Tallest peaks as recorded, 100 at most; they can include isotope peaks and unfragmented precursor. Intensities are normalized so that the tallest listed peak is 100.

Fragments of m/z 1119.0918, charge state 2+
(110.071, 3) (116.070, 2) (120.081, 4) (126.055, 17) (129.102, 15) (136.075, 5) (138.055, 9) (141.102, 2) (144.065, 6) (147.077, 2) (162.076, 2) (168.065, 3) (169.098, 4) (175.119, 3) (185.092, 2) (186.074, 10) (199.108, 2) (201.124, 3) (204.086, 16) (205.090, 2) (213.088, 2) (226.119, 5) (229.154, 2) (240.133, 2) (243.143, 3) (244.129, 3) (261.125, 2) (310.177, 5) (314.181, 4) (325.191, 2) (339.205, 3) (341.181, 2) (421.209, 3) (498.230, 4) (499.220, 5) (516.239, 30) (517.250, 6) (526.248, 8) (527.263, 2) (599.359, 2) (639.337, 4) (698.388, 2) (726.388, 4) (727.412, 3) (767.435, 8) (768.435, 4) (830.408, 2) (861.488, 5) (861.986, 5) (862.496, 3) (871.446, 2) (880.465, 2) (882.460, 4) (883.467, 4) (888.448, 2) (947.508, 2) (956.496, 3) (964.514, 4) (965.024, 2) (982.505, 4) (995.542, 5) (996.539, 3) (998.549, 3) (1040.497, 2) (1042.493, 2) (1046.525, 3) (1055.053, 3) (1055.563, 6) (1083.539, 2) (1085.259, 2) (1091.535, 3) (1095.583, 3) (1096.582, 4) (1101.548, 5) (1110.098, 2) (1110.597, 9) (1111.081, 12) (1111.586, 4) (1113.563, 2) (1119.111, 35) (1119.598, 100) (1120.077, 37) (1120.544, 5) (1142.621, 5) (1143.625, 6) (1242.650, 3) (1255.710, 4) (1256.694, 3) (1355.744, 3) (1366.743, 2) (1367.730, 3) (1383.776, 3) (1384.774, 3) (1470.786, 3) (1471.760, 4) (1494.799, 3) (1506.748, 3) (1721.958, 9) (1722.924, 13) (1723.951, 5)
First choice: KNASDPIQQLFLDKLSEYK (confidence 0.99)
Molecular formula: C101H161N25O32 | Bonds covered: 14 of 18 | Measured neutral mass: 2236.169 Da | Stretches of unproven order: S4-D5, P6-I7, S16-E17, Y18-K19
Ion assignments:
120.081,imm. F
129.102,y1-H2O
136.075,imm. Y
185.092,int DP-CO
201.124,int LS
213.088,int DP
226.119,b2-NH3
243.143,b2
244.129,int DK
310.177,y2
314.181,b3
339.205,int PIQ
421.209,y3-H2O
498.230,b5-H2O
499.220,b5-NH3
516.239,b5
526.248,y4
639.337,y5
698.388,a7
726.388,b7
727.412,int PIQQLF
767.435,y6
768.435,y6 isotope
861.488,y14²⁺
861.986,y14²⁺ isotope
882.460,y7
883.467,y7 isotope
964.514,b17²⁺
965.024,b17²⁺ isotope
982.505,b9
995.542,y8
996.539,y8 isotope
1046.525,y18-NH3²⁺
1055.053,y18²⁺
1055.563,y18²⁺ isotope
1095.583,b10
1096.582,b10 isotope
1110.098,prec-H2O²⁺
1110.597,prec-NH3²⁺
1142.621,y9
1143.625,y9 isotope
1242.650,b11
1255.710,y10
1355.744,b12
1366.743,y11-NH3
1383.776,y11
1384.774,y11 isotope
1470.786,b13
1494.799,y12-NH3
1721.958,y14

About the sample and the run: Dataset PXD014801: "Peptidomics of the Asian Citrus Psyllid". Taxon: Diaphorina citri. The peptides were not produced by a protease digestion step. What were the spectra measured on? Orbitrap Fusion Lumos.